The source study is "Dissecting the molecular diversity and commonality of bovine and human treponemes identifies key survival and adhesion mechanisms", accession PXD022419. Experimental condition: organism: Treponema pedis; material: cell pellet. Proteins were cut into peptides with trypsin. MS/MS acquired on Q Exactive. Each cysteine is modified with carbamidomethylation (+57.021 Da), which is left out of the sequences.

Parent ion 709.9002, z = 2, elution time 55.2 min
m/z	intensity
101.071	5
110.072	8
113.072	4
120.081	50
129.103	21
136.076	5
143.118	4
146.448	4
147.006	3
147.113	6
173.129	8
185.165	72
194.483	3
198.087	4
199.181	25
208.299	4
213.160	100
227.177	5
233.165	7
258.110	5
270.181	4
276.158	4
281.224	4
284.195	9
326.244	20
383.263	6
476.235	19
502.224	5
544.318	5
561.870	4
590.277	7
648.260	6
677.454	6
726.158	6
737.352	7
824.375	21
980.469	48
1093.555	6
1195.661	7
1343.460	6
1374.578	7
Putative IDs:
1. IVLIGVSFNAEEK (0.99)
Formula: C65H107N15O20 | Theoretical neutral mass: 1417.7817 Da | Explained intensity: 78% | Cleavages seen: 9 of 12 | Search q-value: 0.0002 | Precursor neutral mass: 1417.786 Da
What each peak is: y1 = 147.113 | y2 = 276.158 | y4 = 476.235 | y5 = 590.277 | y6 = 737.352 | y7 = 824.375 | y9 = 980.469 | y10 = 1093.555 | b2 = 213.160 | b3 = 326.244 | y1-18 = 129.103 | a2 = 185.165 | LI-28 internal = 199.181 | LI internal = 227.177 | IGV internal = 270.181 | LIG internal = 284.195 | VLIG internal = 383.263 | imm F = 120.081